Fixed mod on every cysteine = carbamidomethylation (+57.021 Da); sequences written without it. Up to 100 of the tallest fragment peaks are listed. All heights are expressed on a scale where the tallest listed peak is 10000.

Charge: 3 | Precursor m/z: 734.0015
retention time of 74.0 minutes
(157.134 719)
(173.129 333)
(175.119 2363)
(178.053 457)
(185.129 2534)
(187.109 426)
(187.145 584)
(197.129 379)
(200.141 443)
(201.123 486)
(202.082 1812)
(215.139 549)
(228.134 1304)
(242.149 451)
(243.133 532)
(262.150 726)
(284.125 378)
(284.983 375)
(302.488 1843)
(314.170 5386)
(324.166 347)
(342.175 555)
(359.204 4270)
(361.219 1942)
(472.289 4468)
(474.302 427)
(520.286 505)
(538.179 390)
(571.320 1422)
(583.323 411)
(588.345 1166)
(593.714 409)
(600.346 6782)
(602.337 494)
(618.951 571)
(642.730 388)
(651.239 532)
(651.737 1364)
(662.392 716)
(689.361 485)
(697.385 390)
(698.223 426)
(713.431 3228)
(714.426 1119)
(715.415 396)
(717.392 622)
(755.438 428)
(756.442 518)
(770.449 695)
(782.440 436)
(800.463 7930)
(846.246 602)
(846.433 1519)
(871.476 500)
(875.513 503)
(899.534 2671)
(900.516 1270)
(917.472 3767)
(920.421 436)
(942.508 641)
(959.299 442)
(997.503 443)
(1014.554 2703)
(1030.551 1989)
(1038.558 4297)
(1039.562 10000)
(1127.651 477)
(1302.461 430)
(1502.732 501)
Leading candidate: DAPDHQELNLDVSLQLPSR plus an iron(III) ion in place of three protons (+52.911 Da), site not determined
Match confidence: fairly confident, 90%
Protein: Complement C3 (C3, P01024); Precursor neutral mass: 2198.983 Da
Explained peaks: 800.46 [y7], 600.35 [y5], 472.29 [y4], 359.20 [y3], 713.43 [y6], 1014.55 [y9], 899.53 [y8], 175.12 [y1], 228.13 [y4-NH3^2+], 262.15 [y2], 342.18 [y3-NH3], 215.14 [internal EL-CO], 243.13 [internal EL], 651.24 [b11^2+], 201.12 [internal SL], 1127.65 [y10], 242.15 [internal LQ], 959.30 [b8], 187.11 [internal VS], 583.32 [y5-NH3], 593.71 [b10^2+], 642.73 [b11-NH3^2+], 284.13 [b3], 173.13 [internal SL-CO]

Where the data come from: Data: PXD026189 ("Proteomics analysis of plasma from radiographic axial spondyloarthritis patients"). Origin (species): Homo sapiens. Sample conditions: material: depleted plasma; treatment: adalimumab; clinical group: axial spondyloarthritis, responder. The sample was digested using trypsin. Instrument = Q Exactive HF.